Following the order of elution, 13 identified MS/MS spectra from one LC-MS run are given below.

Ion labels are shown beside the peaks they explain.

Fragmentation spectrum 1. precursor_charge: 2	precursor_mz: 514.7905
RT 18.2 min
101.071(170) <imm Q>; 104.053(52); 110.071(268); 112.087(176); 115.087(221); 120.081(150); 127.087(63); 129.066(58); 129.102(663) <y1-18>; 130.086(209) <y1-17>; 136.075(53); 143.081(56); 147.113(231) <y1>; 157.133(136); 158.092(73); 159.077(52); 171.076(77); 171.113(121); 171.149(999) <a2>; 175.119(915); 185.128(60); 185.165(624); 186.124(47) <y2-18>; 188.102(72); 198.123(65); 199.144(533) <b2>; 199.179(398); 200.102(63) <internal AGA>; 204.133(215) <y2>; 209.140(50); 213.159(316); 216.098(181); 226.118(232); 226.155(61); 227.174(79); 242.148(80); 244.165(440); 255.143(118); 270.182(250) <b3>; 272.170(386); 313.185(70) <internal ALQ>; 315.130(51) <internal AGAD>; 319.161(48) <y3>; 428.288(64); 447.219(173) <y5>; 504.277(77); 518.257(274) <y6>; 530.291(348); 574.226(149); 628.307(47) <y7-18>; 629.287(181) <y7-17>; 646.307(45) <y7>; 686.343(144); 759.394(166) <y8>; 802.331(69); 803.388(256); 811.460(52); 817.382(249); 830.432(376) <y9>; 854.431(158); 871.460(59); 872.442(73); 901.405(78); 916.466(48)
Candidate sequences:
1) VVALQAGADGK | 99%
Modified residues: none; Calculated mass: 1027.5662 Da; Mass error: +0.2 ppm; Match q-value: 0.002; Order taken from the database: G7-A8

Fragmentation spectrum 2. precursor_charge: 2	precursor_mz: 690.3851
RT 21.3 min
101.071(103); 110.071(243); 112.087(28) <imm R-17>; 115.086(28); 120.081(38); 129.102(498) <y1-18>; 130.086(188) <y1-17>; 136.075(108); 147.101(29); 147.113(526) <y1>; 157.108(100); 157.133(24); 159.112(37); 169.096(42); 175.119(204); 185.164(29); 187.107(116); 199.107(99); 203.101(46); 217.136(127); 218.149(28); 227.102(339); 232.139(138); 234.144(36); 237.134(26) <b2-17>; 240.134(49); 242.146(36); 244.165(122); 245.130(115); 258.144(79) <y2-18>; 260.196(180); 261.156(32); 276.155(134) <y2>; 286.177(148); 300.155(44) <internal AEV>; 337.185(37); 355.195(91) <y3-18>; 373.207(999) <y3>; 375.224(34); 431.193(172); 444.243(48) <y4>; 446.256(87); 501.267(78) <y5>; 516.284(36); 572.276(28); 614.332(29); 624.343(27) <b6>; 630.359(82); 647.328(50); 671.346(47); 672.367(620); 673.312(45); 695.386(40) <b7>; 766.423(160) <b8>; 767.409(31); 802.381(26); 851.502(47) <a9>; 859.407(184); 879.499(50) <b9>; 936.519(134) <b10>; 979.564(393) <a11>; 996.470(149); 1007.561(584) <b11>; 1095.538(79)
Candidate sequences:
1) RPAEVAAAIGAPEK | 99%
Modified residues: none; Calculated mass: 1378.7569 Da; Mass error: -0.9 ppm; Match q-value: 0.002; Order taken from the database: R1-A6

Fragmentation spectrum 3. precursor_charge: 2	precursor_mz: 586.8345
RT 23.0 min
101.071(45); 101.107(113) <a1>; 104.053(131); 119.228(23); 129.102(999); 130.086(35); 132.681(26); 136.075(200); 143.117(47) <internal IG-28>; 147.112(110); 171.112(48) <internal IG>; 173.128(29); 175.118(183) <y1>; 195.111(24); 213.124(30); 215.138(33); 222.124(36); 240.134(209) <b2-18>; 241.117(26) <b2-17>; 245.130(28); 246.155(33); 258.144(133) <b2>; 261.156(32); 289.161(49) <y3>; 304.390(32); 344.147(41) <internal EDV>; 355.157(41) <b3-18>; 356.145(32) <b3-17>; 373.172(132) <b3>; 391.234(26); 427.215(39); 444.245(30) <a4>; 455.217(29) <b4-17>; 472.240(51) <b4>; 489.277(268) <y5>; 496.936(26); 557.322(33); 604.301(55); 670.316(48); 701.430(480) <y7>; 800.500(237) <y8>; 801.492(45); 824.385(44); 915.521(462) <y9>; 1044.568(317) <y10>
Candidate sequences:
1) KEDVIVSIGGR | 99%
Modified residues: none; Calculated mass: 1171.6561 Da; Mass error: -1.4 ppm; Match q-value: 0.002; Order taken from the database: I5-V6, S7-I8

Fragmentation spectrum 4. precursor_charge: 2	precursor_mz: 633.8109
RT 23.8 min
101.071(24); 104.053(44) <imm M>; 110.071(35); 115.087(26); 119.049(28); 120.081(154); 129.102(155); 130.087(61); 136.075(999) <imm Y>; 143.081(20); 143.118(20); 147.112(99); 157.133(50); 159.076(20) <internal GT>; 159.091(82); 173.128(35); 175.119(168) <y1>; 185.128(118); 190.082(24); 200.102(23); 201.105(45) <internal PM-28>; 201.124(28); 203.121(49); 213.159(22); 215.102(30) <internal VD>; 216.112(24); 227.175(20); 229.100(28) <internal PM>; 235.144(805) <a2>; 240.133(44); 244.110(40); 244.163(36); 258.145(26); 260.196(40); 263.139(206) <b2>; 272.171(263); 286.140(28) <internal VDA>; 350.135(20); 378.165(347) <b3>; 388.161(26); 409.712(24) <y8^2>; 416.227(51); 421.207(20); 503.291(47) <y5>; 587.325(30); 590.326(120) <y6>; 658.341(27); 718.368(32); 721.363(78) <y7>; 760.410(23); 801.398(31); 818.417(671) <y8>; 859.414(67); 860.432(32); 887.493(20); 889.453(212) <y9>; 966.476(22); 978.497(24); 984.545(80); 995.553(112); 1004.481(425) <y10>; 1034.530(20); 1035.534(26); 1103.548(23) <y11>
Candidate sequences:
1) YVDAPMSGGTIR | 99%
Modified residues: none; Calculated mass: 1265.6074 Da; Mass error: -0.1 ppm; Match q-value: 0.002; Order taken from the database: G8-I11

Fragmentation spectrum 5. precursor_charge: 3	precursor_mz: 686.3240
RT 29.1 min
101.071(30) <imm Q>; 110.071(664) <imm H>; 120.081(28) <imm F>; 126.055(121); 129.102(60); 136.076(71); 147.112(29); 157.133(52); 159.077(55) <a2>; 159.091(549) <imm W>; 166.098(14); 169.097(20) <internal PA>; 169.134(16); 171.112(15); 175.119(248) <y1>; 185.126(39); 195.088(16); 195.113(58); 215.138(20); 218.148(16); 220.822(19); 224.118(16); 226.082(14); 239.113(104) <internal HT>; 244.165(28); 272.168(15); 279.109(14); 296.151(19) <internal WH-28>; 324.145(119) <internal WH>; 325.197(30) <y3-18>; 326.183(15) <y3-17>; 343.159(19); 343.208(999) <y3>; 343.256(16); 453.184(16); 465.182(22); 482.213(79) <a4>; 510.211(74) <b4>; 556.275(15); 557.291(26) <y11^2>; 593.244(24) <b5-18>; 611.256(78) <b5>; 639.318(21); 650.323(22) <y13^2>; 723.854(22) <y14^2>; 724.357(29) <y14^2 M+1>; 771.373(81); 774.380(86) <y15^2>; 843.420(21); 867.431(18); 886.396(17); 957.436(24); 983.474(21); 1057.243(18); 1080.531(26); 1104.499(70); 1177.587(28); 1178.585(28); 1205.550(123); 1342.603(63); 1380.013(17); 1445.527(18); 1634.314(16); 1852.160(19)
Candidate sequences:
1) DAWHTFADTQGGGVRDPAR | 90%
Modified residues: none; Calculated mass: 2055.9511 Da; Mass error: -0.5 ppm; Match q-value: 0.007; Order taken from the database: D1-H4, A7-D8, T9-D16, P17-A18

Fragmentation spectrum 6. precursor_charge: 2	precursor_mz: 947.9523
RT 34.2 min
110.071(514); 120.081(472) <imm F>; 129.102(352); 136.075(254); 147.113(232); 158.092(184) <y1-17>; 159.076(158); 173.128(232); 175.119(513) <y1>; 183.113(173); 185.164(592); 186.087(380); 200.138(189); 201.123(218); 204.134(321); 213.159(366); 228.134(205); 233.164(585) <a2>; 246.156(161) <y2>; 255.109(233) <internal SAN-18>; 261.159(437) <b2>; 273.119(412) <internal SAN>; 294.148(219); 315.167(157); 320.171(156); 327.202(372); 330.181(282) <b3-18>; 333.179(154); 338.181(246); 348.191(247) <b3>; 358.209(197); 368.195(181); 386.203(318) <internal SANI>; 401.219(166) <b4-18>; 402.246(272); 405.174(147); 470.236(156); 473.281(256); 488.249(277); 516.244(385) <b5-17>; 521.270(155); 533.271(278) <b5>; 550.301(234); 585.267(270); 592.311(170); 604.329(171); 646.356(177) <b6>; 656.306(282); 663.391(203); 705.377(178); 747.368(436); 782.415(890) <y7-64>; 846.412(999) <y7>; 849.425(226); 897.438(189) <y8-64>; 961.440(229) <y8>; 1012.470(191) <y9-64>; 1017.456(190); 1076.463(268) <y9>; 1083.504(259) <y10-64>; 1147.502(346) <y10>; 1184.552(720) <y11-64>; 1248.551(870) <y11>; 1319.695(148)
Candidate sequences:
1) LFSANITADDPNEM[Oxidation]IAR as its M+1 isotope | 90%
Modified residues: oxidation on M14; Calculated mass: 1892.8938 Da; Order taken from the database: L1-F2, A4-N5, P11-I15

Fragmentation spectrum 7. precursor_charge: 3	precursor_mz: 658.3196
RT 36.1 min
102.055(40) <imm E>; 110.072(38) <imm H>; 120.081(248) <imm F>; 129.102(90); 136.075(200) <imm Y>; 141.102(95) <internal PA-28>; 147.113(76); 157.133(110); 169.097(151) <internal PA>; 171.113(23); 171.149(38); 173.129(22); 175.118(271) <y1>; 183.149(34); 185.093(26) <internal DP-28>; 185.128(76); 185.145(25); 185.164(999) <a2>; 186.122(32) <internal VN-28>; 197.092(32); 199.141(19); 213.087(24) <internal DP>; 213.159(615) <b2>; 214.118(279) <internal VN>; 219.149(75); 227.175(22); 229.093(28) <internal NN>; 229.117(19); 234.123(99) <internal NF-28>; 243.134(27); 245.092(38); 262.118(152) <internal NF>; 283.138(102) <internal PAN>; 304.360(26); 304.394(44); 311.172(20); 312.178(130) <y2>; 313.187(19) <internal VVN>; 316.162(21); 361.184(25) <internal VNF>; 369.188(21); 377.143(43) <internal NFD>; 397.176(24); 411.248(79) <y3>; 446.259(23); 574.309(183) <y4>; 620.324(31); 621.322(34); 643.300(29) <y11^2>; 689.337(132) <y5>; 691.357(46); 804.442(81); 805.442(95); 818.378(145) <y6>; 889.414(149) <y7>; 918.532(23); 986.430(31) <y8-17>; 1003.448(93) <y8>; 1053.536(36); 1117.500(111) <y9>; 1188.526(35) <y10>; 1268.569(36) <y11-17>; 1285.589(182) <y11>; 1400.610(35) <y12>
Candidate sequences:
1) LVVNFDPANNAEDYVHR | 99%
Modified residues: none; Calculated mass: 1971.9439 Da; Mass error: -3.5 ppm; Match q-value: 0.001; Order taken from the database: L1-V2, V3-F5

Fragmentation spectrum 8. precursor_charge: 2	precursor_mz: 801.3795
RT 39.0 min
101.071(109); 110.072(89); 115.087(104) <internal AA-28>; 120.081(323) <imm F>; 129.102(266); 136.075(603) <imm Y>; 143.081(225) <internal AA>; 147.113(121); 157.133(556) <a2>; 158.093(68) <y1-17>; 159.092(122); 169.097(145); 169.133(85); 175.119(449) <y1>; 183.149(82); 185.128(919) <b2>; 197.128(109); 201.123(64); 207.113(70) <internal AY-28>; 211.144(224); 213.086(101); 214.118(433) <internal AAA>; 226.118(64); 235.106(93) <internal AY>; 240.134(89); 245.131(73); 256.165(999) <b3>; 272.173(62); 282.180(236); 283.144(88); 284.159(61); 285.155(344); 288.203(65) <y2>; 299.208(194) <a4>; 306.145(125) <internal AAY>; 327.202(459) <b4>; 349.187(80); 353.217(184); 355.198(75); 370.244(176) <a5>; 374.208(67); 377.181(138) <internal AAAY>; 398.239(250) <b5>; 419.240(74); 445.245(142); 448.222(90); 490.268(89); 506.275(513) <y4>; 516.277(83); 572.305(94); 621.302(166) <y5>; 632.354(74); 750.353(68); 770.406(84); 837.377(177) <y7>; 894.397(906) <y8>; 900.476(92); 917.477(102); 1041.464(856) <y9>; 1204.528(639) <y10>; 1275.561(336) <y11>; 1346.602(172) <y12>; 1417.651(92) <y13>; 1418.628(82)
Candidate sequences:
1) ALAAAYFGSEDAM[Oxidation]IR | 90%
Modified residues: oxidation on M13; Calculated mass: 1600.7555 Da; Mass error: -6.9 ppm; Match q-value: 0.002; Order taken from the database: A1-L2, S9-E10, A12-M13

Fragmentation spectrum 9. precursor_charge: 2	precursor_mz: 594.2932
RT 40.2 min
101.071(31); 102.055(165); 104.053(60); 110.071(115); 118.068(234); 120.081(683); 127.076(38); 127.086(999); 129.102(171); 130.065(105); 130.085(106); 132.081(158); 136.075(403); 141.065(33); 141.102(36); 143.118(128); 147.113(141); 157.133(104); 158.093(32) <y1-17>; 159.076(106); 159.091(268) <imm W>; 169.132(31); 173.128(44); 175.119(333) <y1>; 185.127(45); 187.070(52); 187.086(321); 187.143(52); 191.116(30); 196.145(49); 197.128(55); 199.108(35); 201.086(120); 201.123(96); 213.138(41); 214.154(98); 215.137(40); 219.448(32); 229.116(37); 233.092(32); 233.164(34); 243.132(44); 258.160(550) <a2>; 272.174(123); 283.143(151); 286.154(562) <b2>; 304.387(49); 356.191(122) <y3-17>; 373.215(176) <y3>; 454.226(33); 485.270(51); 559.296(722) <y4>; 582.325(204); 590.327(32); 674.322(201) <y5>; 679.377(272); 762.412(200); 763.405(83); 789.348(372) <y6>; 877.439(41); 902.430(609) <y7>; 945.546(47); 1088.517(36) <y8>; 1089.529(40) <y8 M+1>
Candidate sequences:
1) VWIDDWPTR | 99%
Modified residues: none; Calculated mass: 1186.5771 Da; Mass error: -4.4 ppm; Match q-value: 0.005; Order taken from the database: P7-T8

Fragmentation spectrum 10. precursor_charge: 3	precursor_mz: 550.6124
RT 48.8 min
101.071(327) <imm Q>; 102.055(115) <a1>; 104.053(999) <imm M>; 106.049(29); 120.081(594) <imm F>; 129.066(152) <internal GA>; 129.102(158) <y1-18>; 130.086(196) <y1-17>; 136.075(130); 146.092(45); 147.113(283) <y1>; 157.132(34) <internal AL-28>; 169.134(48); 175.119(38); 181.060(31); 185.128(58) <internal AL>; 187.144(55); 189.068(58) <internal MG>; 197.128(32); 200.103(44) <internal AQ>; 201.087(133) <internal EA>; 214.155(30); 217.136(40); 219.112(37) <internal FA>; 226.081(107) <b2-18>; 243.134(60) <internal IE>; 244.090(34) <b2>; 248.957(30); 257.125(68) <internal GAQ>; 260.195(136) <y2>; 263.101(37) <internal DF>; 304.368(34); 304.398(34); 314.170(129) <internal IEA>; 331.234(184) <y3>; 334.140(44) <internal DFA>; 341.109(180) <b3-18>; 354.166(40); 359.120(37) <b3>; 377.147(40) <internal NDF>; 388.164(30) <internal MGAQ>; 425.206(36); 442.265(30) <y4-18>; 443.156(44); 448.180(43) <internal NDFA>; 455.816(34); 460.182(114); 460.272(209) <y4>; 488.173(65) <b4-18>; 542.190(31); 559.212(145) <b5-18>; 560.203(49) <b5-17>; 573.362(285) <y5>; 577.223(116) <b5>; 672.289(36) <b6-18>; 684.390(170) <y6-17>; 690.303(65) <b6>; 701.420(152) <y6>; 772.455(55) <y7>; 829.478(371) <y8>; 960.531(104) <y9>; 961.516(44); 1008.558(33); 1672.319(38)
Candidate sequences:
1) ENDFALMGAQIEALK | 99%
Modified residues: none; Calculated mass: 1648.8131 Da; Mass error: +1.4 ppm; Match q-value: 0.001; Order taken from the database: E1-N2, F4-A5

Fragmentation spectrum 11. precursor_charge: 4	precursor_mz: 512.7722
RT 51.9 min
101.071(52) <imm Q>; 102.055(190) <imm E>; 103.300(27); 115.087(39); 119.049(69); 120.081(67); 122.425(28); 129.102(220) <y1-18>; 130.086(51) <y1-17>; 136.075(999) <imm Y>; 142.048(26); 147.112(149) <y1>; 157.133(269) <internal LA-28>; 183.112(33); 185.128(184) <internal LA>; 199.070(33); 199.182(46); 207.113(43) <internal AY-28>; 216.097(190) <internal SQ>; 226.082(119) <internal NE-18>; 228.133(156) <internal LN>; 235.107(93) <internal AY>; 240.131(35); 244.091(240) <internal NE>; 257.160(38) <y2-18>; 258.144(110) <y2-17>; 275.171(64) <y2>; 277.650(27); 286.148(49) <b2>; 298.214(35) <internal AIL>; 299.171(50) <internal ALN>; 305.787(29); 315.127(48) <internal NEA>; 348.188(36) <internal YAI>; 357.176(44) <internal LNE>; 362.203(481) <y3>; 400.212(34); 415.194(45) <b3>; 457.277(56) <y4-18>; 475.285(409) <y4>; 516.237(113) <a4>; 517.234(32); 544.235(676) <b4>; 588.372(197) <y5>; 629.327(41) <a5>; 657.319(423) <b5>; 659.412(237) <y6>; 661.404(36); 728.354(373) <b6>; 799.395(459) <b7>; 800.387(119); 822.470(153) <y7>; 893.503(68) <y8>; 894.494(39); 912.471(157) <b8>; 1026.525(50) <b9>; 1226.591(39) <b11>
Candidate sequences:
1) REEELAALNEAYAILSQK | 99%
Modified residues: none; Calculated mass: 2047.0586 Da; Mass error: +0.5 ppm; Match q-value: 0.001; Order taken from the database: R1-E2

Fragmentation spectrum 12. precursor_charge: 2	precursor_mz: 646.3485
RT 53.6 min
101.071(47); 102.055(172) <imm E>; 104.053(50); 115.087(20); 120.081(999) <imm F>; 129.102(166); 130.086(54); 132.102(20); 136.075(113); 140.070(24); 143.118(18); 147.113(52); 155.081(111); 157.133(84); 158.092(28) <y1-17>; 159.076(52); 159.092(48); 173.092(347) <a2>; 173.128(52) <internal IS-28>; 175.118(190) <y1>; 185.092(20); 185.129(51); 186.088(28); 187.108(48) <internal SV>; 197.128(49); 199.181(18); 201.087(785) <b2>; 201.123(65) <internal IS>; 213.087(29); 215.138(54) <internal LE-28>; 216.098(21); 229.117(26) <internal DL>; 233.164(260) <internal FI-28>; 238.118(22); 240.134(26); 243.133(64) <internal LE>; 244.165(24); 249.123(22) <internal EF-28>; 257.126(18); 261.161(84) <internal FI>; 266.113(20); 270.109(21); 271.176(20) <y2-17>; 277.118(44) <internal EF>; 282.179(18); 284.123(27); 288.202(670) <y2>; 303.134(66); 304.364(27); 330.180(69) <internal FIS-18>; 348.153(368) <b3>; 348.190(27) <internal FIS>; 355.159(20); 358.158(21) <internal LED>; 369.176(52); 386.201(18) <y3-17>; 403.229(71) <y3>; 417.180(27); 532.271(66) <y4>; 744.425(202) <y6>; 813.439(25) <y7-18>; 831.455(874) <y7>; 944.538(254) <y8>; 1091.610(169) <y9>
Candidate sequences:
1) AEFISVLEDLR | 99%
Modified residues: none; Calculated mass: 1290.6820 Da; Mass error: +0.4 ppm; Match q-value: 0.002; Order taken from the database: A1-E2, V6-L7

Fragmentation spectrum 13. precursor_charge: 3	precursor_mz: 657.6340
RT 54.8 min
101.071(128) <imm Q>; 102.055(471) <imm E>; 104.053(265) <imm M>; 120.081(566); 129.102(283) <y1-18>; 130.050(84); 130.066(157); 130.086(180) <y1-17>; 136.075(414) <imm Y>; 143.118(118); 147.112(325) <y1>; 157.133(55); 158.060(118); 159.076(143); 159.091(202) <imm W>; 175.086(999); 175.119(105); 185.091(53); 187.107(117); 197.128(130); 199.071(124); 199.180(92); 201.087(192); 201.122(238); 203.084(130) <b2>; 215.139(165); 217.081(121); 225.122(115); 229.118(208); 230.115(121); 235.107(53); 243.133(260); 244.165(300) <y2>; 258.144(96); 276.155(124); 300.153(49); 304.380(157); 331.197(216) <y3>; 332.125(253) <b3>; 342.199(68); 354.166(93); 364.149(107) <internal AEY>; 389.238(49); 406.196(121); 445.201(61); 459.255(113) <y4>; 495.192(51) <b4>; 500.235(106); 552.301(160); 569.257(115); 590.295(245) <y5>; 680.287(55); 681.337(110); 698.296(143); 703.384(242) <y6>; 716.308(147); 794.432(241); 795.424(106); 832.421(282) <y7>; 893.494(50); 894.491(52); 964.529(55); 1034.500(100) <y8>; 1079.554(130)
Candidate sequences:
1) MAEYAEELW[Oxidation]ELMQSPK | 99%
Modified residues: oxidation on W9; Calculated mass: 1969.8802 Da; Mass error: +0.0 ppm; Order taken from the database: M1-A2, A5-L8

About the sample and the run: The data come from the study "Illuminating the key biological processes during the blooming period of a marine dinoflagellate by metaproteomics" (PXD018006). Source organism: Prorocentrum donghaiense. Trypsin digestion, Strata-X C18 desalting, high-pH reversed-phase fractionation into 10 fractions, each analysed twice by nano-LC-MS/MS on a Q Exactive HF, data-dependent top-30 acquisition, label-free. Experimental condition: material: cells (field phytoplankton); setting: coastal sea, dinoflagellate bloom area; extract: tryptic peptides, high-pH reversed-phase fraction. Digest: trypsin. Instrument: Q Exactive HF, HCD.